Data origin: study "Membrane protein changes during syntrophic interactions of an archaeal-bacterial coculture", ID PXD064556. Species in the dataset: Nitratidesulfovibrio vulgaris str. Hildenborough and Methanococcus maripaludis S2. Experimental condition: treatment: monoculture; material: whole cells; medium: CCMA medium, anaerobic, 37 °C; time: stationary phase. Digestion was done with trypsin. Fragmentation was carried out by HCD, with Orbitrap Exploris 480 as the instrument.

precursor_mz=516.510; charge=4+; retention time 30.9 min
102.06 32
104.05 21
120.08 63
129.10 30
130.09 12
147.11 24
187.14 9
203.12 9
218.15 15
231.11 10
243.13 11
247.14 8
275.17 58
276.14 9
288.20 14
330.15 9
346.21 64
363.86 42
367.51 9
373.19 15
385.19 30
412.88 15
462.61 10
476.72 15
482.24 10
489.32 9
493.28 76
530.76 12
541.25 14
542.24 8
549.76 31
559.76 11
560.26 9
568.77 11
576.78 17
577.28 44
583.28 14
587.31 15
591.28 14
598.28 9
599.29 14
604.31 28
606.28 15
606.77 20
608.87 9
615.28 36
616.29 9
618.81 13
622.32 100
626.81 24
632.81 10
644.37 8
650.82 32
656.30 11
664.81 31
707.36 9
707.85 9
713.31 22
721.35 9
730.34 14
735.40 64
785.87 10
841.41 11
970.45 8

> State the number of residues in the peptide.
17 residues long.

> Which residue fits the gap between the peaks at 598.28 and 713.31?
Between the peaks lies a gap of 115.03, matching aspartate (D), for which the residue mass is 115.03.

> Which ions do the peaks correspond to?
y1 = 147.11, y2 = 218.15, y3 = 275.17, y4 = 346.21, y5 = 493.28, y5^2 = 247.14, y6 = 622.32, y7 = 735.40, b4 = 598.28, b5 = 713.31, b6 = 841.41, b7 = 970.45, b8^2 = 549.76, b9^2 = 615.28, b10^2 = 664.81, b11^2 = 721.35, b12^2 = 785.87, y1-H2O = 129.10, y1-NH3 = 130.09, y6-H2O = 604.31, b2-CH4SO = 231.11, b7-H2O^2 = 476.72, b8-NH3^2 = 541.25, b9-NH3^2 = 606.77, b10-NH3^2 = 656.30, internal IE = 243.13, internal FAG = 276.14, imm. E = 102.06, imm. M = 104.05, imm. F = 120.08

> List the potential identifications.
M(+15.99)FRFDKEQMVIEFAGAK
How sure: 99%
Next best: -